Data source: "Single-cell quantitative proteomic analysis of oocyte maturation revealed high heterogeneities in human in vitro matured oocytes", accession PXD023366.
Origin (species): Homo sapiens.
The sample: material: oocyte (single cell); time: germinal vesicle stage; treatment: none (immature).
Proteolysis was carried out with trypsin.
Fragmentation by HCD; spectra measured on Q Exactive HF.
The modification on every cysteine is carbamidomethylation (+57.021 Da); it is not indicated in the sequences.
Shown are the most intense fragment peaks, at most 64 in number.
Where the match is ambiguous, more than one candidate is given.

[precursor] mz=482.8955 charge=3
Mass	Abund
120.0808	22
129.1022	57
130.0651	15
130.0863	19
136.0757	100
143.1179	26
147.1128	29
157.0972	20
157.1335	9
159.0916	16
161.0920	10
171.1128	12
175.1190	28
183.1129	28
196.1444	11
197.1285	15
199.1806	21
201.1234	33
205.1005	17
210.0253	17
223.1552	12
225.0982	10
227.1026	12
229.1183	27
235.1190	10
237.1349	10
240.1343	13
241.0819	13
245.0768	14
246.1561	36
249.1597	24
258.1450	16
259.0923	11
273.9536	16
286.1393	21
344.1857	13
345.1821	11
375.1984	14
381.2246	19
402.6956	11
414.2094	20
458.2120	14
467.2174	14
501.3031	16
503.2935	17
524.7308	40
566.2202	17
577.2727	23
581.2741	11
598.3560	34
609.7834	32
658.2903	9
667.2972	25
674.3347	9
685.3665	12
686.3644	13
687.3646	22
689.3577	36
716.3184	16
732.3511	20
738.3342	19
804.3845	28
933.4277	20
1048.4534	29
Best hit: LDGLDEDGEKEAR
Chance of being right: 0.99
Modified residues: none; Chemical formula: C58H95N17O26; Theoretical neutral mass: 1445.6634 Da; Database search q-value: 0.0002; Protein: Alpha-2-macroglobulin receptor-associated protein (LRPAP1, P30533); Position in protein: 98-110; Organism: Homo sapiens; Precursor neutral mass: 1445.665 Da
Peak labels: 524.7308 (y9++), 689.3577 (y6), 246.1561 (y2), 201.1234 (a2), 609.7834 (y11++), 1048.4534 (y9), 175.1190 (y1), 804.3845 (y7), 229.1183 (b2), 667.2972 (y12++), 286.1393 (b3), 933.4277 (y8), 503.2935 (y4), 258.1450 (a3), 467.2174 (y8++), 458.2120 (y8-H2O++), 375.1984 (y3), 581.2741 (y10++), 402.6956 (y7++), 345.1821 (y6++), 658.2903 (y12-H2O++)